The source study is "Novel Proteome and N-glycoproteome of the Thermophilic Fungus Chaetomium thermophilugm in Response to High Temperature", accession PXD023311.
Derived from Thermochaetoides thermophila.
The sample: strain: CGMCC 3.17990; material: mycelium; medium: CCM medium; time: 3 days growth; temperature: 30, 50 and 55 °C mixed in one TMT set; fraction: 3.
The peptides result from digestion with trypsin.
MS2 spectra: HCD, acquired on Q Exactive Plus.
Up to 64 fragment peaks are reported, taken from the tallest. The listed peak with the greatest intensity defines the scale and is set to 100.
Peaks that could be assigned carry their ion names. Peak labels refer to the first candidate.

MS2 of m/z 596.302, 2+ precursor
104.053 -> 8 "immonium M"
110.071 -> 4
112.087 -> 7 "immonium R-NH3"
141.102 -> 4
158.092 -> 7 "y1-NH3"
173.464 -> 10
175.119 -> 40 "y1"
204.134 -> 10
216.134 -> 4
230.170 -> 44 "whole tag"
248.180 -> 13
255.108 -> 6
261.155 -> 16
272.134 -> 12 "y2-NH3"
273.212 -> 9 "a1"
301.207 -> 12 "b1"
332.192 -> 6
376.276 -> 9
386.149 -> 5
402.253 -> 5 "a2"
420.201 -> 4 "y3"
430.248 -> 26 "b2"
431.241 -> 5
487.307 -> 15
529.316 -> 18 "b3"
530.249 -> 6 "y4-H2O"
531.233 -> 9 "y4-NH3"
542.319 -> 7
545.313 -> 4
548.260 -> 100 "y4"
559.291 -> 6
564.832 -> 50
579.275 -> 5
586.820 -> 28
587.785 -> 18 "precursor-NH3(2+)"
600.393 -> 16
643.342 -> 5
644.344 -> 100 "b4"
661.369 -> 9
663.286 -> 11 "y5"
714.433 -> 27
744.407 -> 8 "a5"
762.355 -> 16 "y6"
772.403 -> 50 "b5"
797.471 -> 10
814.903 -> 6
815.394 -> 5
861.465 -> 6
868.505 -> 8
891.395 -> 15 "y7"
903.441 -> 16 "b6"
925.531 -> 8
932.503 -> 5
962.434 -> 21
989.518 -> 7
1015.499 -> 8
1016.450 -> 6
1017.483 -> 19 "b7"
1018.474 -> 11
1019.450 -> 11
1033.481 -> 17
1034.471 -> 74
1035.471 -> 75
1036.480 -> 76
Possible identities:
1. [+229.1629]-AEVDQMNR (confidence 99%)
Modified residues: a TMT 6/10/11-plex tag on the N-terminus
Elemental formula: C45[13C]4H83N14[15N]O17S
Calculated mass: 1190.5917 Da
Bonds covered: 7 of 7
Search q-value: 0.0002
From protein: Kinesin-like protein (CTHT_0068430, G0SH24)
Residues: 458-465
Organism: Chaetomium thermophilum
Measured neutral mass: 1190.589 Da